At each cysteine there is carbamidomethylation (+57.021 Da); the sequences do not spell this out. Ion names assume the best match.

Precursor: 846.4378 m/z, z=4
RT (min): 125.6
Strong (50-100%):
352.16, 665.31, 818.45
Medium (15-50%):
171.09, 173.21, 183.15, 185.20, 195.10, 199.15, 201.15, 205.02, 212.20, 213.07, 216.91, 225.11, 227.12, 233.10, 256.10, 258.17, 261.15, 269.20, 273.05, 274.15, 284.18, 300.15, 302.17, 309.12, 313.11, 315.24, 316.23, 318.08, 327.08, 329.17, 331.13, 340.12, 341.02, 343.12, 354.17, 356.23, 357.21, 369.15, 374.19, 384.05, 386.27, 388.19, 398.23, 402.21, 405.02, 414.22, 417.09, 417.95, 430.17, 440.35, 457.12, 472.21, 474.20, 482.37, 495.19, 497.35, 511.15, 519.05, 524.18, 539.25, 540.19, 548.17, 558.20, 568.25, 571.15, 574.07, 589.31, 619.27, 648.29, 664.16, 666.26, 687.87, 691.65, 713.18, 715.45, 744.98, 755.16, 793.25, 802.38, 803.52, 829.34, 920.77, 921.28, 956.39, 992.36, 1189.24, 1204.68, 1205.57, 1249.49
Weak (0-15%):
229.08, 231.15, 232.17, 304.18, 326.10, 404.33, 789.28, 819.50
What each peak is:
ion	m/z
y3 +QVK	374.19
y4 +H	511.15
y5 +G	568.25
y6 +P	665.31
y9 +GAK	921.28
y10 +A	992.36
y12 +PD	1204.68
b2 +FG	205.02
b3 +I	318.08
b4 +S	405.02
b17^2+	803.52
y6-17	648.29
b3-18	300.15
y7 or a8	793.25
y6 13C	666.26
Suggested sequence: FGISEGMVMAAGPGGKDIFLLSPDAGAKPGHQVK, 0.90
Chemical formula: C151H240N40O44S2; Monoisotopic mass: 3381.7214 Da; Precursor error: +0.2 ppm; Explained intensity: 19%; Backbone bonds with an ion: 11 of 33; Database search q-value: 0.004; Neutral mass: 3381.722 Da

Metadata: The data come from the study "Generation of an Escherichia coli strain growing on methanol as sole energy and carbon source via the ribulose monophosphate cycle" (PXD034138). Sample species: Escherichia coli. The proteins underwent trypsin digestion. MS used: Orbitrap Fusion Lumos. Low-resolution MS/MS; allow 0.5 m/z on fragment masses.